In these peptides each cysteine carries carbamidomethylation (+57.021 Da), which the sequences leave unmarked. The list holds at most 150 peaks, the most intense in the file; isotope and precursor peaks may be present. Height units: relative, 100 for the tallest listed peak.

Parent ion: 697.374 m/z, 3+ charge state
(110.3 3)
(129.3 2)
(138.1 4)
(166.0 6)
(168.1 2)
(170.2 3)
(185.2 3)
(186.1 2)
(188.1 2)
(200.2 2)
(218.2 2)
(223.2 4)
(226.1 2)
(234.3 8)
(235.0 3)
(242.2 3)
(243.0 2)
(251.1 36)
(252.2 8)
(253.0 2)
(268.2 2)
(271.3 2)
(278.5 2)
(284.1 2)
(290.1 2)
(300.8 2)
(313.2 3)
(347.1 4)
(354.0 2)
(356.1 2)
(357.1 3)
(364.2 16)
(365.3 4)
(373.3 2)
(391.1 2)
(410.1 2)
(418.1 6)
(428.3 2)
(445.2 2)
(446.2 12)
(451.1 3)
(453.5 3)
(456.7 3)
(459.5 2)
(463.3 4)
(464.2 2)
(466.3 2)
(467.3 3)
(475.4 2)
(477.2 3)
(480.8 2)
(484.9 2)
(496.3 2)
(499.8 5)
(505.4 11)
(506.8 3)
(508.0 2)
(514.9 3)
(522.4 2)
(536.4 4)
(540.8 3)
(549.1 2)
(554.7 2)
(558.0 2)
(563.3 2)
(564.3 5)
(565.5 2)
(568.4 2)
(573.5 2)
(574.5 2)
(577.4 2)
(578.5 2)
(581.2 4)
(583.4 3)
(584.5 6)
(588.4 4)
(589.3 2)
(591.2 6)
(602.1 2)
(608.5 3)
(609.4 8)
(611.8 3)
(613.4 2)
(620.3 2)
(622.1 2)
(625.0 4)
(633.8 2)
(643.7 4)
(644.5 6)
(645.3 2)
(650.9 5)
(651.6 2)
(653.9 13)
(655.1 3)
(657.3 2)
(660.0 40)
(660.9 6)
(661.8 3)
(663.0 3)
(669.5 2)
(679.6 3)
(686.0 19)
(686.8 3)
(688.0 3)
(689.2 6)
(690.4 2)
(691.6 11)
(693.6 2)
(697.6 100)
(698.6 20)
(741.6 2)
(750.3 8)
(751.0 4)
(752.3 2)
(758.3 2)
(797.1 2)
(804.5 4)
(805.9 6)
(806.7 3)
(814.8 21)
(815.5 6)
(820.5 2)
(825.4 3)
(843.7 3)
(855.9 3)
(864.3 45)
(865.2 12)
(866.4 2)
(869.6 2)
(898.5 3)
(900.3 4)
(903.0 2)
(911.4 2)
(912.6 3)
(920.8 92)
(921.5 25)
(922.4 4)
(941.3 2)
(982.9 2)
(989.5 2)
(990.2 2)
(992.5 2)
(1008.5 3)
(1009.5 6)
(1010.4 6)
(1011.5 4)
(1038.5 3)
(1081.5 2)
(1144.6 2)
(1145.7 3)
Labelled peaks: 920.8: y16^2 | 864.3: y15^2 | 660.0: y17^3 | 251.1: b2 | 814.8: y14^2 | 364.2: b3 | 653.9: y17-18^3 | 691.6: p-18^3 | 750.3: y13^2 | 463.3: b4 | 365.3: b3+i | 1144.6: y10
Suggested sequence: LHLVQQARPEDLTATQNR [0.90]
Molecular formula: C88H148N30O29 | Theoretical neutral mass: 2089.1028 Da | Explained intensity: 33% | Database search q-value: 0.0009 | Neutral mass: 2089.100 Da

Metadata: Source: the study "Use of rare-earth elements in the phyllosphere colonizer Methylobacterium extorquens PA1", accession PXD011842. Species: Methylorubrum extorquens PA1. Experimental condition: strain: PA1; material: bacterial cells; setting: in planta (Arabidopsis thaliana phyllosphere). Digestion: trypsin. MS/MS on Orbitrap Fusion, fragmentation by HCD. Fragment m/z values are accurate only to about 0.5.